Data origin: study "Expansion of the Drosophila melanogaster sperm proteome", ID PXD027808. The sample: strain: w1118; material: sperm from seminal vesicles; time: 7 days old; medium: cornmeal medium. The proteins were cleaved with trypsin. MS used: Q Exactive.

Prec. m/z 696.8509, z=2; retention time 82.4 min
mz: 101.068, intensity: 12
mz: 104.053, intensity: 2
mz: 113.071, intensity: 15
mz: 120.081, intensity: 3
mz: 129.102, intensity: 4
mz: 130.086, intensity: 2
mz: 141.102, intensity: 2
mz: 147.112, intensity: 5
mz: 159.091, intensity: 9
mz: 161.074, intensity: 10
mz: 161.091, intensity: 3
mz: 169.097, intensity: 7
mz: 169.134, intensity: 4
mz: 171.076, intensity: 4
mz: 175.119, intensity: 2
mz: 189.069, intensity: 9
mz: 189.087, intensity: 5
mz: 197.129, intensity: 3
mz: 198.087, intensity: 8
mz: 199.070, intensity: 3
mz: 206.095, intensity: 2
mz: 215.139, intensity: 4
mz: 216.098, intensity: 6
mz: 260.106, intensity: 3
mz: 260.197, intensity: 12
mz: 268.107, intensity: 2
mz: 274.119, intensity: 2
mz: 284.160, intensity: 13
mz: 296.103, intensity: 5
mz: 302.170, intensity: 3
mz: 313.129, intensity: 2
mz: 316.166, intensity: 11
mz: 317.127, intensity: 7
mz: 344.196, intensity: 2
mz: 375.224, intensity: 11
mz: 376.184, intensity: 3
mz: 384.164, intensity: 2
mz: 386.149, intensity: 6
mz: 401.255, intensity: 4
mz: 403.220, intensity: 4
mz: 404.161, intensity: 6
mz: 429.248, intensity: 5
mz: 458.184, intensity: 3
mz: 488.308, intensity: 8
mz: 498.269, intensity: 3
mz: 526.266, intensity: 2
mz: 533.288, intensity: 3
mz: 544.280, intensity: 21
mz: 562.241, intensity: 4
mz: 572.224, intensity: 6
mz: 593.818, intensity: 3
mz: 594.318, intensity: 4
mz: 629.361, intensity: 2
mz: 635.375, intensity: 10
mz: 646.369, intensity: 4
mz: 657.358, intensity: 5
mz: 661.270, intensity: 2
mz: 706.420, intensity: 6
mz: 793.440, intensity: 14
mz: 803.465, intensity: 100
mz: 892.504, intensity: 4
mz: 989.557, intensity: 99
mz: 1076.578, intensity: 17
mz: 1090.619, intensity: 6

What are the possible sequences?
GMQSWPAFIDLK (secure)

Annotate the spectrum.
104.053,imm(M)
120.081,imm(F)
129.102,y1-H2O
130.086,y1-NH3
141.102,int. PA-CO
147.112,y1
159.091,imm(W)
161.074,a2
169.097,int. PA
189.069,b2
198.087,int. QS-H2O
216.098,int. QS
260.106,int. MQ
260.197,y2
274.119,int. SW
316.166,int. PAF
317.127,b3
375.224,y3
376.184,int. FID
386.149,b4-H2O
404.161,b4
429.248,int. PAFI
488.308,y4
544.280,int. PAFID
572.224,b5-H2O
593.818,y10-H2O 2+
635.375,y5
657.358,int. PAFIDL
706.420,y6
803.465,y7
1076.578,y9
Looks chimeric with: TSLTPVFINIMR (2+, m/z 696.39): y1 175.119, b2 189.087, b3 302.170, b4 403.220, y4 533.288, y5 646.369, y6 793.440, y7 892.504, y8 989.557